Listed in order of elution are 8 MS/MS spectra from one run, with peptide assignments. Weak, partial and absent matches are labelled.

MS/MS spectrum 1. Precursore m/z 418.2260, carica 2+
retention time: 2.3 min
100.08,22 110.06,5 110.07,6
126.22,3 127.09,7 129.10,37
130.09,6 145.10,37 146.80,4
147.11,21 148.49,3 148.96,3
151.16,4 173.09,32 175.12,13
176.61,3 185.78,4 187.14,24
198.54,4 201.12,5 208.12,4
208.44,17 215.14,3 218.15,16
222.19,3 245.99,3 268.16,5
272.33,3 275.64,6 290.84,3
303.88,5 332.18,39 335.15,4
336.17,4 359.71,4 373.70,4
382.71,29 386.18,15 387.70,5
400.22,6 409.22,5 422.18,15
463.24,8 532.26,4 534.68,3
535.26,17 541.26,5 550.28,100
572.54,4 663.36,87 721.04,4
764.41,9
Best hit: ATLGGNFR
Assignment confidence: 60%
Could also be: none in contention
Identified fragments: y1 = 175.12, y5 = 550.28, y5 2+ = 275.64, y6 = 663.36, y6 2+ = 332.18, y7 = 764.41, y7 2+ = 382.71, b2 = 173.09, b5 = 400.22, y7-H2O 2+ = 373.70, b3-H2O = 268.16, a2 = 145.10, p-H2O 2+ = 409.22, int. TL-CO = 187.14, int. TL = 215.14

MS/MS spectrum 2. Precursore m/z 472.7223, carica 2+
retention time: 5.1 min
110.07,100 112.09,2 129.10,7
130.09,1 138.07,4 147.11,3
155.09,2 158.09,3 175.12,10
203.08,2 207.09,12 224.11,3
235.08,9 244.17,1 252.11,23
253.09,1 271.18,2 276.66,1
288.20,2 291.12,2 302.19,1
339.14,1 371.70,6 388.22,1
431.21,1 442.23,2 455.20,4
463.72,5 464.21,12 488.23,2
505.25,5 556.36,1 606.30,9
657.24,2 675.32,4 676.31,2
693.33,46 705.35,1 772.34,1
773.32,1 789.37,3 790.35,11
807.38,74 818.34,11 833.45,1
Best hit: HNSTGC(cam)LR
Assignment confidence: 99%
Could also be: none in contention
Modified residues: carbamidomethylation on C6
Calculated mass: 943.4294 Da
Precursor mass error: +0.7 ppm
Taxon: Homo sapiens
Identified fragments: y1 = 175.12, y2 = 288.20, y4 = 505.25, y5 = 606.30, y6 = 693.33, y7 = 807.38, b2 = 252.11, b3 = 339.14, b6 = 657.24, y1-NH3 = 158.09, y2-NH3 = 271.18, y3-NH3 = 431.21, y4-NH3 = 488.23, y6-H2O = 675.32, y6-NH3 = 676.31, y7-H2O = 789.37, y7-NH3 = 790.35, b2-NH3 = 235.08, a2 = 224.11, p-H2O 2+ = 463.72, p-NH3 2+ = 464.21, imm H = 110.07, imm R-NH3 = 112.09

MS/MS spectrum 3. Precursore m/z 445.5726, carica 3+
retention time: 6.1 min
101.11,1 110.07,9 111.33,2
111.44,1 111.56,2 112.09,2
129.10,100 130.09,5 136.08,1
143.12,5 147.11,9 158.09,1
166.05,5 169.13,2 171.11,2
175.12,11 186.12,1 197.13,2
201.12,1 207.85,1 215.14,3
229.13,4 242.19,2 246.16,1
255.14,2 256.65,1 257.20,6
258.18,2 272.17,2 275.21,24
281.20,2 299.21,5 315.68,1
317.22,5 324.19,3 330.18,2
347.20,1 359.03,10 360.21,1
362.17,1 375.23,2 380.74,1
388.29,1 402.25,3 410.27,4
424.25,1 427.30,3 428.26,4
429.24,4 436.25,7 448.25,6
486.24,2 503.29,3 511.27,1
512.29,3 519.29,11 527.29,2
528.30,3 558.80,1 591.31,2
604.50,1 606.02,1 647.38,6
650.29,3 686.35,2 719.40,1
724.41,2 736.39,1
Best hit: RGGSQLSHHSLR
Assignment confidence: 90%
Could also be: none in contention
Modified residues: none
Calculated mass: 1333.6963 Da
Precursor mass error: -0.3 ppm
Taxon: Homo sapiens
Identified fragments: y1 = 175.12, y3 = 375.23, y4 = 512.29, y4 2+ = 256.65, y6 = 736.39, b5 = 486.24, b7 = 686.35, y1-NH3 = 158.09, imm H = 110.07, imm R-NH3 = 112.09

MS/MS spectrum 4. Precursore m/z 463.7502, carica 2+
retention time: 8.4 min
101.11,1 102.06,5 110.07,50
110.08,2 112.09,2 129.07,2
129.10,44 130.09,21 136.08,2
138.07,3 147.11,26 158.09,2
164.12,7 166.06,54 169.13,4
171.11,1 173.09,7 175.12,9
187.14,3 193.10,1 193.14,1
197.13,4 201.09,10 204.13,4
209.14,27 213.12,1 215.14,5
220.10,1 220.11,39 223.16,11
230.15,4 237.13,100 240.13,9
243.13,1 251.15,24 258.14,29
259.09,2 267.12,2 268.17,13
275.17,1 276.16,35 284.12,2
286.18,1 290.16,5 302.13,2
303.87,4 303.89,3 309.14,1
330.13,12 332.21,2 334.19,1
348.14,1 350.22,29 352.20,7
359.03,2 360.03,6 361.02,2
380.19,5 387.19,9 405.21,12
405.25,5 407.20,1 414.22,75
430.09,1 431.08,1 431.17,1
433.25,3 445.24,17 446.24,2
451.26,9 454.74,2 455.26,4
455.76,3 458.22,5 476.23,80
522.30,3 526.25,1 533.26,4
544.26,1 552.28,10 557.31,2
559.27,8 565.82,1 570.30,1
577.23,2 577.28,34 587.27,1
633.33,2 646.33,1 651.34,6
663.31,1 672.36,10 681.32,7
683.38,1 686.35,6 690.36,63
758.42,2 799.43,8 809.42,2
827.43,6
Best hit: VHITAEEK
Assignment confidence: 45%
Could also be: HVITAEEK (30%)
The peaks leave doubt about the order of one residue pair.
Identified fragments (best match): y1 = 147.11, y2 = 276.16, y4 = 476.23, y5 = 577.28, y6 = 690.36, y7 = 827.43, y7 2+ = 414.22, b2 = 237.13, b3 = 350.22, b4 = 451.26, b5 = 522.30, b6 = 651.34, y1-H2O = 129.10, y1-NH3 = 130.09, y2-H2O = 258.14, y3-H2O = 387.19, y4-H2O = 458.22, y5-H2O = 559.27, y6-H2O = 672.36, y7-H2O = 809.42, y7-H2O 2+ = 405.21, b3-H2O = 332.21, b4-H2O = 433.25, b6-H2O = 633.33, a2 = 209.14, p-H2O 2+ = 454.74, int. TA = 173.09, int. IT-CO = 187.14, int. IT-H2O = 197.13, int. AE = 201.09, int. IT = 215.14, int. HI-CO = 223.16, int. HI = 251.15, int. EE = 259.09, int. ITA-H2O = 268.17, int. TAE-H2O = 284.12, int. ITA = 286.18, int. TAE = 302.13, int. AEE = 330.13, int. HIT-H2O = 334.19, int. HIT = 352.20, int. TAEE = 431.17, imm K = 101.11, imm E = 102.06, imm H = 110.07

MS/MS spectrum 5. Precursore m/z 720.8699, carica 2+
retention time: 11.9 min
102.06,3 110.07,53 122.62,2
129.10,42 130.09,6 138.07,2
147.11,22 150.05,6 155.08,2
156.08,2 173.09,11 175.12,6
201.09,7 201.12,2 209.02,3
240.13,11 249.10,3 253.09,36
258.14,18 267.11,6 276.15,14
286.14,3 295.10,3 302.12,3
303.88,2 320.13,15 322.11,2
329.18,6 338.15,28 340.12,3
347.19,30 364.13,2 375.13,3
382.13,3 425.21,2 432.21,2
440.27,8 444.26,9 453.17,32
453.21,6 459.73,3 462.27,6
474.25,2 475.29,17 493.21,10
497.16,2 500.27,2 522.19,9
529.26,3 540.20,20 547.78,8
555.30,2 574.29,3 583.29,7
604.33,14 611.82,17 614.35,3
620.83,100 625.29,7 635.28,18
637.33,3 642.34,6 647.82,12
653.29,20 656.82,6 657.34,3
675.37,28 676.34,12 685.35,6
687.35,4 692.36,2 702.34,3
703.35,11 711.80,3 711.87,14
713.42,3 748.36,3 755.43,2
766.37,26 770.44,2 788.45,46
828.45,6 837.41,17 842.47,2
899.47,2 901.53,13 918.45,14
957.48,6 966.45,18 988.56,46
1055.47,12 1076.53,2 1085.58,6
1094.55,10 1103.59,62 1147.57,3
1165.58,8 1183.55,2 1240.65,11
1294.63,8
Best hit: AEHDSILAEKAEK
Assignment confidence: 99%
Could also be: none in contention
Modified residues: none
Calculated mass: 1439.7256 Da
Precursor mass error: -0.3 ppm
Taxon: Homo sapiens
Identified fragments: y1 = 147.11, y2 = 276.15, y3 = 347.19, y4 = 475.29, y5 = 604.33, y6 = 675.37, y7 = 788.45, y8 = 901.53, y9 = 988.56, y10 = 1103.59, y11 = 1240.65, y11 2+ = 620.83, y12 2+ = 685.35, b2 = 201.09, b3 = 338.15, b4 = 453.17, b5 = 540.20, b6 = 653.29, b7 = 766.37, b8 = 837.41, b9 = 966.45, b10 = 1094.55, b10 2+ = 547.78, b11 = 1165.58, b11 2+ = 583.29, b12 = 1294.63, b12 2+ = 647.82, y1-H2O = 129.10, y1-NH3 = 130.09, y2-H2O = 258.14, y3-H2O = 329.18, y7-H2O = 770.44, y10-H2O = 1085.58, y11-H2O 2+ = 611.82, y12-H2O 2+ = 676.34, b3-H2O = 320.13, b5-H2O = 522.19, b6-H2O = 635.28, b7-H2O = 748.36, b10-H2O = 1076.53, b11-H2O = 1147.57, b11-H2O 2+ = 574.29, a2 = 173.09, a6 = 625.29, p-H2O 2+ = 711.87, int. SI = 201.12, int. EH-H2O = 249.10, int. HD = 253.09, int. EH = 267.11, int. HDS-H2O = 322.11, int. HDS = 340.12, int. EHD-H2O = 364.13, int. EHD = 382.13, int. HDSI = 453.21, imm E = 102.06, imm H = 110.07

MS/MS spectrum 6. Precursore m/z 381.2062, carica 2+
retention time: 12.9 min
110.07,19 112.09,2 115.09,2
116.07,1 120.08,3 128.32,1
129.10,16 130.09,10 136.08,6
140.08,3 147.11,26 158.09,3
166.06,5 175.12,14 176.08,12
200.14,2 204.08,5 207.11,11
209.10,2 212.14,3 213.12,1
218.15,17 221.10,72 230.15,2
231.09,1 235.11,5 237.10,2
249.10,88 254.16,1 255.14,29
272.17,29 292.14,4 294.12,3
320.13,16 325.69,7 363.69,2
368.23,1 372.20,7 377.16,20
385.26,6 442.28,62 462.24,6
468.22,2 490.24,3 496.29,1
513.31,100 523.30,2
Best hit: (pyro)-QHAGLPR
Assignment confidence: 99%
Could also be: none in contention
Modified residues: cyclisation to pyroglutamate on the N-terminus
Calculated mass: 760.3980 Da
Precursor mass error: -0.2 ppm
Taxon: Homo sapiens
Identified fragments: y1 = 175.12, y2 = 272.17, y3 = 385.26, y4 = 442.28, y5 = 513.31, y6 2+ = 325.69, b2 = 249.10, b3 = 320.13, b4 = 377.16, b5 = 490.24, y1-NH3 = 158.09, y2-H2O = 254.16, y2-NH3 = 255.14, y3-NH3 = 368.23, y5-NH3 = 496.29, b2-H2O = 231.09, a2 = 221.10, a3 = 292.14, a5 = 462.24, p-H2O 2+ = 372.20, int. HA = 209.10, imm H = 110.07, imm R-NH3 = 112.09

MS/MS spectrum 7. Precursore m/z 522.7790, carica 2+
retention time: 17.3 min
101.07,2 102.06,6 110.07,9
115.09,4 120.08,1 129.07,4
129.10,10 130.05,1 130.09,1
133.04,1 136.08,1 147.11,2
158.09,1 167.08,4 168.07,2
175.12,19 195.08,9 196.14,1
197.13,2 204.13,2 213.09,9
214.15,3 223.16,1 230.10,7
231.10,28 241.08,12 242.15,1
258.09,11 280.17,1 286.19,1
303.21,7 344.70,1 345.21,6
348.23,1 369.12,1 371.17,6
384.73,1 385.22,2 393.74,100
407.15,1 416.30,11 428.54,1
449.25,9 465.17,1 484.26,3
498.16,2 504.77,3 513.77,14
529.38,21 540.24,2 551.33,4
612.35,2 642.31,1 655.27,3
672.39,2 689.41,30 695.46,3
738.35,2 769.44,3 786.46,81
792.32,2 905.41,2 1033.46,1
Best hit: EEPC(cam)LLKR
Assignment confidence: 99%
Could also be: none in contention
Modified residues: carbamidomethylation on C4
Calculated mass: 1043.5434 Da
Precursor mass error: +0.1 ppm
Identified fragments: y1 = 175.12, y2 = 303.21, y3 = 416.30, y4 = 529.38, y5 = 689.41, y5 2+ = 345.21, y6 = 786.46, y6 2+ = 393.74, y1-NH3 = 158.09, y2-NH3 = 286.19, y5-NH3 = 672.39, y6-NH3 = 769.44, y6-NH3 2+ = 385.22, y7-H2O 2+ = 449.25, b2-H2O = 241.08, b4-H2O = 498.16, a1 = 102.06, a2 = 231.10, p-H2O 2+ = 513.77, int. PC(cam)-CO = 230.10, int. PC(cam) = 258.09, int. PC(cam)L = 371.17, int. PC(cam)LL = 484.26, int. PC(cam)LLK = 612.35, imm C(cam) = 133.04

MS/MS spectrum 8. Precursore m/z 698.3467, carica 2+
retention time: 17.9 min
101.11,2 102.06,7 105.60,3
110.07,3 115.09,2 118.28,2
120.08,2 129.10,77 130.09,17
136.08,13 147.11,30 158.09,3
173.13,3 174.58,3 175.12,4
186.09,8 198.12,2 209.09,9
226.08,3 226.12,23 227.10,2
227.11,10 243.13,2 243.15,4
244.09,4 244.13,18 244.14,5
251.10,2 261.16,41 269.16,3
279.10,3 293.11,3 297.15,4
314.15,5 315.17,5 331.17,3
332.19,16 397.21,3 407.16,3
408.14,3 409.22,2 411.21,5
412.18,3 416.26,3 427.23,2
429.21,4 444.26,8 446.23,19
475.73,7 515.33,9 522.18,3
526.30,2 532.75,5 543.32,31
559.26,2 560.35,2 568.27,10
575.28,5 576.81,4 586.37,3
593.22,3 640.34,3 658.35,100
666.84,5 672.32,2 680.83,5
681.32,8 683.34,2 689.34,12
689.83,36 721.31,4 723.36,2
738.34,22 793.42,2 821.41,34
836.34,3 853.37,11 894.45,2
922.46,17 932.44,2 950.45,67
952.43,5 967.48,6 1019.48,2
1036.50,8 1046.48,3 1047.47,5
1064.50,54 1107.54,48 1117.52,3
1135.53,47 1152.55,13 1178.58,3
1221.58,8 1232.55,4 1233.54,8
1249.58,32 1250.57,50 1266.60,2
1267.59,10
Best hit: SRSLVDYENANK
Assignment confidence: 99%
Could also be: none in contention
Modified residues: none
Calculated mass: 1394.6790 Da
Precursor mass error: -0.1 ppm
Taxon: Homo sapiens
Identified fragments: y1 = 147.11, y2 = 261.16, y3 = 332.19, y4 = 446.23, y5 = 575.28, y6 = 738.34, y7 = 853.37, y8 = 952.43, y10 = 1152.55, b2 = 244.14, b3 = 331.17, b4 = 444.26, b5 = 543.32, b6 = 658.35, b7 = 821.41, b7 2+ = 411.21, b8 = 950.45, b8 2+ = 475.73, b9 = 1064.50, b9 2+ = 532.75, b10 = 1135.53, b10 2+ = 568.27, b11 = 1249.58, y1-H2O = 129.10, y1-NH3 = 130.09, y2-H2O = 243.15, y2-NH3 = 244.13, y3-NH3 = 315.17, y4-NH3 = 429.21, y6-NH3 = 721.31, y7-NH3 = 836.34, b2-NH3 = 227.11, b3-NH3 = 314.15, b4-NH3 = 427.23, b5-NH3 = 526.30, b6-H2O = 640.34, b8-H2O = 932.44, b9-NH3 = 1047.47, b10-H2O = 1117.52, b10-H2O 2+ = 559.26, b11-NH3 = 1232.55, a4 = 416.26, a5 = 515.33, a7 = 793.42, a8 = 922.46, a9 = 1036.50, a10 = 1107.54, a11 = 1221.58, p-H2O 2+ = 689.34, p-NH3 2+ = 689.83, int. NA-CO = 158.09, int. NA = 186.09, int. EN-H2O = 226.08, int. EN = 244.09, int. DY-CO = 251.10, int. DY = 279.10, int. YE = 293.11, int. YEN = 407.16, int. DYE = 408.14, int. DYEN = 522.18, imm K = 101.11, imm E = 102.06, imm Y = 136.08

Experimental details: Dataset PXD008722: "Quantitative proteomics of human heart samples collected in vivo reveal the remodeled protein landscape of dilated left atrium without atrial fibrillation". Sample: Homo sapiens. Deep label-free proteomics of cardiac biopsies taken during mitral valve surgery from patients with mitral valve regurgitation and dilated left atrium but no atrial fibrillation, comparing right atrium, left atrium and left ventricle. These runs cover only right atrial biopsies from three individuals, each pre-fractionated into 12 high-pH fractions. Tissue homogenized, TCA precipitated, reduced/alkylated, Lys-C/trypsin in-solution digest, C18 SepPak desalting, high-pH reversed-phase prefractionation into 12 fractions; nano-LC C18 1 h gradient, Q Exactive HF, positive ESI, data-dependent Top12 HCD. Conditions of this sample: material: right atrium biopsy; clinical group: mitral valve regurgitation; fraction: 9. The enzyme used for digestion was trypsin. Method used for fragmentation: HCD.